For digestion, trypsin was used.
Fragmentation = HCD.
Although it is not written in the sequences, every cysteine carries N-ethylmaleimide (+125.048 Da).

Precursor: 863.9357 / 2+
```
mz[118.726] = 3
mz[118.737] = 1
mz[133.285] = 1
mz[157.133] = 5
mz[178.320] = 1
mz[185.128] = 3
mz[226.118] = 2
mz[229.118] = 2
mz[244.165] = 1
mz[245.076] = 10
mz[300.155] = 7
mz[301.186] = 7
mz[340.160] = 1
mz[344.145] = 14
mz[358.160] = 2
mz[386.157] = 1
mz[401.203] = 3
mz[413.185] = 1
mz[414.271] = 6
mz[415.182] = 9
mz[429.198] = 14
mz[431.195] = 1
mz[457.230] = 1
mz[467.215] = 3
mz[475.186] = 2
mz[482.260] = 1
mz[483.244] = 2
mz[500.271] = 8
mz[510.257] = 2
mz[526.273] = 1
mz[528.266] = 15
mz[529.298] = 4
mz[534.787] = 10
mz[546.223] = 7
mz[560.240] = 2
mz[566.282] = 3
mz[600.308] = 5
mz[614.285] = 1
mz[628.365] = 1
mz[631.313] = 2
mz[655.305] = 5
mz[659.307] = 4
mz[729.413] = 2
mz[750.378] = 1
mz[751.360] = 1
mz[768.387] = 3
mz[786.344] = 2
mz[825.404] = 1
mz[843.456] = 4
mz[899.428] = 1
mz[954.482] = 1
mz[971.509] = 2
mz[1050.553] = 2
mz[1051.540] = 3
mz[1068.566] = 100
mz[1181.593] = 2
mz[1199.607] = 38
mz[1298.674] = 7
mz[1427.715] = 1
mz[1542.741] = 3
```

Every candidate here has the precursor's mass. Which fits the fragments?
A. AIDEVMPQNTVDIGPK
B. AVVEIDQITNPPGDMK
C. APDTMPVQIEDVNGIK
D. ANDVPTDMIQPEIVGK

A.

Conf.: confident
Peak labels: a2 157.133; b2 185.128; internal PQ 226.118; internal ID 229.118; y2 244.165; internal DE 245.076; b3 300.155; y3 301.186; internal PQN 340.160; internal DEV 344.145; internal IDE 358.160; a4 401.203; y4 414.271; b4 429.198; internal IDEV 457.230; internal DEVM 475.186; a5 500.271; b5-18 510.257; y10-17^2 526.273; b5 528.266; y5 529.298; y10^2 534.787; y11^2 600.308; y6 628.365; a6 631.313; internal PQNTVD 655.305; b6 659.307; y7 729.413; y8 843.456; y9-17 954.482; y9 971.509; y10-18 1050.553; y10-17 1051.540; y10 1068.566; y11-18 1181.593; y11 1199.607; y12 1298.674; y13 1427.715; y14 1542.741